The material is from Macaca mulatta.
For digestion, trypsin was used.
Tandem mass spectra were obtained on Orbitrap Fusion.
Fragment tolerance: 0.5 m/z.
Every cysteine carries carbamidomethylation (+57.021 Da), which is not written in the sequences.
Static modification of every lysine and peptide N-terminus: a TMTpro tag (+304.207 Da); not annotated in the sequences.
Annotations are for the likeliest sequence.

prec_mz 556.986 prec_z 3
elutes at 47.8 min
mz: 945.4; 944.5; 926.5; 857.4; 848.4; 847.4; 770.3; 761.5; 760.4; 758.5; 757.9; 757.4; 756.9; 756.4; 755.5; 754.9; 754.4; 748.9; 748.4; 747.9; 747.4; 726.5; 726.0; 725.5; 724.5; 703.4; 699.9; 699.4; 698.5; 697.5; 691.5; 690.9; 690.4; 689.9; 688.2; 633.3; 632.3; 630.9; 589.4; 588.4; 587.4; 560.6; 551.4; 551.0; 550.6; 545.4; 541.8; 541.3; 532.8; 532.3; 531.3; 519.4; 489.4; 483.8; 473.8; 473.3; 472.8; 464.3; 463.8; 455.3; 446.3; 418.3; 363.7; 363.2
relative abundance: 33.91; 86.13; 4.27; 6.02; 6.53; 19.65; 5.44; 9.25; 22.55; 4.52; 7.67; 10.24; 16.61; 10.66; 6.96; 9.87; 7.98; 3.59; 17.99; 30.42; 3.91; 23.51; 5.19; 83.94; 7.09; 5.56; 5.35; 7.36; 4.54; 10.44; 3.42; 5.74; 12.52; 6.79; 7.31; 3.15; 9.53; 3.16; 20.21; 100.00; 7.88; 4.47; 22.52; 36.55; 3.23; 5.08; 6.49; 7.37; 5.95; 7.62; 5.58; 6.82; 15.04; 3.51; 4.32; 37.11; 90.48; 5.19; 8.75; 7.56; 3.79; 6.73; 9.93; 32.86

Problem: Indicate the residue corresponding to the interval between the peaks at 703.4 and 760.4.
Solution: The residue mass of glycine (G) is 57.0, which matches the gap of 57.0.

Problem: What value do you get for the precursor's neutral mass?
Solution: 1667.936 Da, i.e. (m/z − 1.00728) × 3.

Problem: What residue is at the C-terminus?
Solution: Arginine [R].

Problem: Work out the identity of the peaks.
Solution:
  531.3 y(4)
  632.3 y(5)
  703.4 y(6)
  760.4 y(7)
  847.4 y(8)
  944.5 y(9)
  472.8 y(9) 2+
  541.3 y(10) 2+
  489.4 b(2)
  588.4 b(3)
  725.5 b(4)
  363.2 b(4) 2+
  455.3 b(6) 2+
  483.8 b(7) 2+
  519.4 b(8) 2+
  690.4 b(11) 2+
  747.9 b(12) 2+
  463.8 y(9)-H2O 2+
  697.5 a(4)
  551.0 precursor-H2O 3+
  589.4 b(3) isotope
  633.3 y(5) isotope
  761.5 y(7) isotope
  848.4 y(8) isotope
  945.4 y(9) isotope

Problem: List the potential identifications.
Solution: LAVHPSGATLQDR
Estimated confidence: almost certain, 99%